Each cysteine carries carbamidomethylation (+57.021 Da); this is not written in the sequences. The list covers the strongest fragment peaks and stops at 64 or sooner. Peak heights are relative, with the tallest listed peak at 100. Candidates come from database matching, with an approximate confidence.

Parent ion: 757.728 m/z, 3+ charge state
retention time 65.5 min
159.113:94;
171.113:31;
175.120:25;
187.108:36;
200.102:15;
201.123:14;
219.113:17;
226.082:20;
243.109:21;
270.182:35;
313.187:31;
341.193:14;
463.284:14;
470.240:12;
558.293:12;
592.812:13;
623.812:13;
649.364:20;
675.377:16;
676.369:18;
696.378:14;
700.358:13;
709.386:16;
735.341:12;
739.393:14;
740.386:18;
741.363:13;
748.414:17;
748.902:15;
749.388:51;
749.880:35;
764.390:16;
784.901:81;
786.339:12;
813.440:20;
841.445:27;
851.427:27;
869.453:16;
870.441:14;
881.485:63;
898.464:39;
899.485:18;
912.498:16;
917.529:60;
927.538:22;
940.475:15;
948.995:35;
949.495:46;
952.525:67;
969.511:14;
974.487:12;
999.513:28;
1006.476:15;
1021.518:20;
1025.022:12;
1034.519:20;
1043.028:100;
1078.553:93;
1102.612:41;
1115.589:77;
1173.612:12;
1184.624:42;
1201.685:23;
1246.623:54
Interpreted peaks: 1043.028 (y19^2), 159.113 (a2), 784.901 (y14^2), 749.388 (y13^2), 949.495 (y17^2 isotope), 898.464 (y16^2), 187.108 (b2), 948.995 (y17^2), 999.513 (y18^2), 841.445 (y15^2), 175.120 (y1), 927.538 (y8), 1034.519 (y19-17^2), 940.475 (y17-17^2)
Peptide call: SVSTTNIAGHFNDESPLGLRR
Conf.: 90%
Formula: C96H155N31O33
Theoretical neutral mass: 2270.1404 Da
Protein match: Rho guanine nucleotide exchange factor 2 (ARHGEF2, Q92974)
Position in protein: 149-169
Species: Homo sapiens
Measured neutral mass: 2270.162 Da

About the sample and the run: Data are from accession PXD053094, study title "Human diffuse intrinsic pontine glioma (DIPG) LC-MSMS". Biological source: Homo sapiens. Sample details: material: anti-Flag immunoprecipitate from whole-cell lysate; extract: Flag affinity pull-down, SDS-PAGE gel bands. The proteins underwent trypsin digestion. Data were collected with HCD fragmentation on Q Exactive HF.